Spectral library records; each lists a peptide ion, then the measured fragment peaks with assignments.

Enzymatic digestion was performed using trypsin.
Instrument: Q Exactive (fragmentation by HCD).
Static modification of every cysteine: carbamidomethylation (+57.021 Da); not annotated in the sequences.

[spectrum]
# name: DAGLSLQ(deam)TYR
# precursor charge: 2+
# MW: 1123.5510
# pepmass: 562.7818
   Ion m/z        int Annotation
   158.091          3     y1-NH3
   159.075         37         a2
   171.112          4     int GL
   173.127          7  int LS-CO
   175.118         13         y1
   183.112          3 int LS-H2O
   185.164          7
   187.070         43         b2
   187.105          3
   197.127          3
   199.070          5
   200.138          2
   201.122          8     int LS
   213.158          5
   215.137          5 int LQ(deam)-CO
   226.081          2     b3-H2O
   240.132          3 int GLS-H2O
   243.130          2 int LQ(deam)
   244.091         65         b3
   258.143          4    int GLS
   311.169          2
   321.153          4     y2-NH3
   329.179          8         a4
   338.180          5         y2
   357.174          4         b4
   422.200          3     y3-NH3
   426.195          4     b5-H2O
   439.227         15         y3
   550.257          3     y4-H2O
   568.268         25         y4
   681.351         25         y5
   714.362          4
   750.369          4     y6-H2O
   768.383        100         y6
   785.400          3
   798.353          3
   881.466         10         y7
   898.485          4
   911.438          7
   938.487         32         y8
Confidence: confident